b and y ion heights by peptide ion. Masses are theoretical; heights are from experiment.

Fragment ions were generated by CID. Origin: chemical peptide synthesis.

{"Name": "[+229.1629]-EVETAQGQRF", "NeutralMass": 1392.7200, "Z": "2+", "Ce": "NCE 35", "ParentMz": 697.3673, "ions": [
  {"mass": 322.187, "ab": 3, "annotation": "y2"},
  {"mass": 359.213, "ab": 40, "annotation": "b1"},
  {"mass": 450.246, "ab": 5, "annotation": "y3"},
  {"mass": 458.281, "ab": 21, "annotation": "b2"},
  {"mass": 507.267, "ab": 14, "annotation": "y4"},
  {"mass": 518.265, "ab": 1, "annotation": "y9 2+"},
  {"mass": 587.324, "ab": 57, "annotation": "b3"},
  {"mass": 614.828, "ab": 100, "annotation": "b9 2+"},
  {"mass": 635.326, "ab": 9, "annotation": "y5"},
  {"mass": 706.363, "ab": 10, "annotation": "y6"},
  {"mass": 759.409, "ab": 32, "annotation": "b5"},
  {"mass": 807.411, "ab": 54, "annotation": "y7"},
  {"mass": 887.467, "ab": 43, "annotation": "b6"},
  {"mass": 936.453, "ab": 32, "annotation": "y8"},
  {"mass": 944.489, "ab": 13, "annotation": "b7"},
  {"mass": 1035.522, "ab": 46, "annotation": "y9"},
  {"mass": 1072.547, "ab": 14, "annotation": "b8"}
]}

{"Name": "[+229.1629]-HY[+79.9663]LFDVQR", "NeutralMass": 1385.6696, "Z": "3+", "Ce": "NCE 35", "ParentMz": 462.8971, "ions": [
  {"mass": 175.119, "ab": 8, "annotation": "y1"},
  {"mass": 184.118, "ab": 3, "annotation": "b1 2+"},
  {"mass": 303.178, "ab": 17, "annotation": "y2"},
  {"mass": 305.633, "ab": 50, "annotation": "b2 2+"},
  {"mass": 332.674, "ab": 5, "annotation": "y5 2+"},
  {"mass": 362.175, "ab": 96, "annotation": "b3 2+"},
  {"mass": 367.229, "ab": 40, "annotation": "b1"},
  {"mass": 389.216, "ab": 2, "annotation": "y6 2+"},
  {"mass": 402.246, "ab": 56, "annotation": "y3"},
  {"mass": 435.709, "ab": 35, "annotation": "b4 2+"},
  {"mass": 493.223, "ab": 82, "annotation": "b5 2+"},
  {"mass": 517.273, "ab": 100, "annotation": "y4"},
  {"mass": 542.757, "ab": 7, "annotation": "b6 2+"},
  {"mass": 606.786, "ab": 6, "annotation": "b7 2+"},
  {"mass": 610.259, "ab": 42, "annotation": "b2"},
  {"mass": 664.341, "ab": 91, "annotation": "y5"},
  {"mass": 723.343, "ab": 28, "annotation": "b3"},
  {"mass": 777.425, "ab": 9, "annotation": "y6"},
  {"mass": 870.411, "ab": 2, "annotation": "b4"},
  {"mass": 985.438, "ab": 3, "annotation": "b5"},
  {"mass": 1020.455, "ab": 2, "annotation": "y7"},
  {"mass": 1084.507, "ab": 1, "annotation": "b6"}
]}

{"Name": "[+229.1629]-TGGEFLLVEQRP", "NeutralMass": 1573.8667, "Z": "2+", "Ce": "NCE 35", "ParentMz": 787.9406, "ions": [
  {"mass": 331.218, "ab": 5, "annotation": "b1"},
  {"mass": 388.239, "ab": 4, "annotation": "b2"},
  {"mass": 400.230, "ab": 40, "annotation": "y3"},
  {"mass": 445.261, "ab": 5, "annotation": "b3"},
  {"mass": 529.273, "ab": 9, "annotation": "y4"},
  {"mass": 574.303, "ab": 24, "annotation": "b4"},
  {"mass": 628.341, "ab": 13, "annotation": "y5"},
  {"mass": 721.372, "ab": 31, "annotation": "b5"},
  {"mass": 730.409, "ab": 100, "annotation": "b11 2+"},
  {"mass": 741.425, "ab": 16, "annotation": "y6"},
  {"mass": 834.456, "ab": 47, "annotation": "b6"},
  {"mass": 854.509, "ab": 9, "annotation": "y7"},
  {"mass": 947.540, "ab": 55, "annotation": "b7"},
  {"mass": 1001.578, "ab": 22, "annotation": "y8"},
  {"mass": 1046.608, "ab": 44, "annotation": "b8"},
  {"mass": 1130.620, "ab": 4, "annotation": "y9"},
  {"mass": 1175.651, "ab": 67, "annotation": "b9"},
  {"mass": 1187.642, "ab": 5, "annotation": "y10"},
  {"mass": 1244.663, "ab": 20, "annotation": "y11"},
  {"mass": 1303.710, "ab": 7, "annotation": "b10"}
]}

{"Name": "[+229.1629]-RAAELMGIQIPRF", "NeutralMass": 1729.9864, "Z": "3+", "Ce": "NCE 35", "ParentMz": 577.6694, "ions": [
  {"mass": 166.086, "ab": 1, "annotation": "y1"},
  {"mass": 229.158, "ab": 2, "annotation": "b2 2+"},
  {"mass": 264.676, "ab": 1, "annotation": "b3 2+"},
  {"mass": 322.187, "ab": 2, "annotation": "y2"},
  {"mass": 329.198, "ab": 16, "annotation": "b4 2+"},
  {"mass": 385.740, "ab": 8, "annotation": "b5 2+"},
  {"mass": 386.271, "ab": 6, "annotation": "b1"},
  {"mass": 387.237, "ab": 2, "annotation": "y6 2+"},
  {"mass": 415.748, "ab": 4, "annotation": "y7 2+"},
  {"mass": 419.240, "ab": 14, "annotation": "y3"},
  {"mass": 451.260, "ab": 17, "annotation": "b6 2+"},
  {"mass": 457.308, "ab": 2, "annotation": "b2"},
  {"mass": 479.771, "ab": 31, "annotation": "b7 2+"},
  {"mass": 481.268, "ab": 8, "annotation": "y8 2+"},
  {"mass": 528.346, "ab": 100, "annotation": "b3"},
  {"mass": 532.324, "ab": 19, "annotation": "y4"},
  {"mass": 536.313, "ab": 23, "annotation": "b8 2+"},
  {"mass": 537.810, "ab": 5, "annotation": "y9 2+"},
  {"mass": 600.342, "ab": 37, "annotation": "b9 2+"},
  {"mass": 602.331, "ab": 2, "annotation": "y10 2+"},
  {"mass": 637.850, "ab": 1, "annotation": "y11 2+"},
  {"mass": 657.388, "ab": 18, "annotation": "b4"},
  {"mass": 660.383, "ab": 28, "annotation": "y5"},
  {"mass": 705.410, "ab": 3, "annotation": "b11 2+"},
  {"mass": 770.472, "ab": 8, "annotation": "b5"},
  {"mass": 773.467, "ab": 5, "annotation": "y6"},
  {"mass": 783.461, "ab": 3, "annotation": "b12 2+"},
  {"mass": 830.488, "ab": 19, "annotation": "y7"},
  {"mass": 901.513, "ab": 4, "annotation": "b6"},
  {"mass": 958.534, "ab": 8, "annotation": "b7"},
  {"mass": 961.529, "ab": 17, "annotation": "y8"},
  {"mass": 1071.618, "ab": 2, "annotation": "b8"},
  {"mass": 1074.613, "ab": 3, "annotation": "y9"},
  {"mass": 1199.677, "ab": 1, "annotation": "b9"}
]}

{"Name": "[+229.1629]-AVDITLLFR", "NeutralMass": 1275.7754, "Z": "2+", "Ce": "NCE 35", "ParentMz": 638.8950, "ions": [
  {"mass": 301.207, "ab": 16, "annotation": "b1"},
  {"mass": 322.187, "ab": 3, "annotation": "y2"},
  {"mass": 400.276, "ab": 12, "annotation": "b2"},
  {"mass": 435.271, "ab": 3, "annotation": "y3"},
  {"mass": 515.303, "ab": 100, "annotation": "b3"},
  {"mass": 548.355, "ab": 4, "annotation": "y4"},
  {"mass": 628.387, "ab": 6, "annotation": "b4"},
  {"mass": 649.403, "ab": 6, "annotation": "y5"},
  {"mass": 729.434, "ab": 20, "annotation": "b5"},
  {"mass": 762.487, "ab": 97, "annotation": "y6"},
  {"mass": 842.518, "ab": 32, "annotation": "b6"},
  {"mass": 877.514, "ab": 16, "annotation": "y7"},
  {"mass": 955.603, "ab": 30, "annotation": "b7"},
  {"mass": 976.583, "ab": 19, "annotation": "y8"},
  {"mass": 1102.671, "ab": 12, "annotation": "b8"}
]}

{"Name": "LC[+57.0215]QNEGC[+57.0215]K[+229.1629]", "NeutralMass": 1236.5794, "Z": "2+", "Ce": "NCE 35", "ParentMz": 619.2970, "ions": [
  {"mass": 274.122, "ab": 19, "annotation": "b2"},
  {"mass": 376.276, "ab": 55, "annotation": "y1"},
  {"mass": 402.181, "ab": 6, "annotation": "b3"},
  {"mass": 482.740, "ab": 24, "annotation": "y6 2+"},
  {"mass": 516.224, "ab": 12, "annotation": "b4"},
  {"mass": 536.306, "ab": 29, "annotation": "y2"},
  {"mass": 562.755, "ab": 36, "annotation": "y7 2+"},
  {"mass": 593.328, "ab": 100, "annotation": "y3"},
  {"mass": 645.266, "ab": 31, "annotation": "b5"},
  {"mass": 702.288, "ab": 8, "annotation": "b6"},
  {"mass": 722.370, "ab": 25, "annotation": "y4"},
  {"mass": 836.413, "ab": 39, "annotation": "y5"},
  {"mass": 862.318, "ab": 6, "annotation": "b7"},
  {"mass": 964.472, "ab": 29, "annotation": "y6"}
]}

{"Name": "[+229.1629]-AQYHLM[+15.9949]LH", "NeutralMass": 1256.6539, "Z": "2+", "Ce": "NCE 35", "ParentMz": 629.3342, "ions": [
  {"mass": 269.161, "ab": 8, "annotation": "y2"},
  {"mass": 301.207, "ab": 2, "annotation": "b1"},
  {"mass": 365.198, "ab": 11, "annotation": "b4 2+"},
  {"mass": 416.196, "ab": 6, "annotation": "y3"},
  {"mass": 421.740, "ab": 16, "annotation": "b5 2+"},
  {"mass": 429.266, "ab": 4, "annotation": "b2"},
  {"mass": 495.257, "ab": 100, "annotation": "b6 2+"},
  {"mass": 529.280, "ab": 13, "annotation": "y4"},
  {"mass": 551.799, "ab": 70, "annotation": "b7 2+"},
  {"mass": 592.329, "ab": 7, "annotation": "b3"},
  {"mass": 666.339, "ab": 3, "annotation": "y5"},
  {"mass": 729.388, "ab": 18, "annotation": "b4"},
  {"mass": 829.403, "ab": 2, "annotation": "y6"},
  {"mass": 842.472, "ab": 20, "annotation": "b5"},
  {"mass": 989.508, "ab": 13, "annotation": "b6"},
  {"mass": 1102.592, "ab": 20, "annotation": "b7"}
]}